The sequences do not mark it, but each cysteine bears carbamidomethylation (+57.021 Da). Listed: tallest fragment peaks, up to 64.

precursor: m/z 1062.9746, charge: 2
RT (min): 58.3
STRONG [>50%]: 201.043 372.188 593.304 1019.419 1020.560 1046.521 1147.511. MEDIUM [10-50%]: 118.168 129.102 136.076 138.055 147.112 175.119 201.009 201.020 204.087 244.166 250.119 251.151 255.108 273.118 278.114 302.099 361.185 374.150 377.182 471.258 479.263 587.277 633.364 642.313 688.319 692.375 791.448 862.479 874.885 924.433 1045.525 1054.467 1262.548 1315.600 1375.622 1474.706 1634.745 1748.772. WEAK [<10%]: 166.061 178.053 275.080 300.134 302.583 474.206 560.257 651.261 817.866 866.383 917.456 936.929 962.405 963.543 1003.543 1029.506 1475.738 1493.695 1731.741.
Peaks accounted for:
immonium Y	136.08
y1	175.12
a2	250.12
internal NC	275.08
b2	278.11
y3	361.19
internal VNC	374.15
b3	377.18
b4-NH3	474.21
y5	587.28
b5	651.26
y6	688.32
y14++	817.87
y15-NH3++	866.38
y15++	874.89
y16++	924.43
y8	962.41
y9	1019.42
p-NH3++	1054.47
y10	1147.51
y11	1262.55
y12	1375.62
y13	1474.71
y14	1634.75
y15-NH3	1731.74
y15	1748.77
First choice: NYVNCVLDKGNCTPEGER
How sure: secure
Molecular formula: C86H137N27O32S2; Monoisotopic mass: 2123.9364 Da; Precursor mass error: -0.8 ppm; Backbone bonds with an ion: 13 of 17; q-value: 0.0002; Order not shown by the fragments: N1-Y2, N11-C12, P14-E15, G16-E17

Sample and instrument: The sample under study is from Tenebrio molitor. Proteins were digested with trypsin. The measurements used Q Exactive HF as the mass spectrometer and HCD for fragmentation.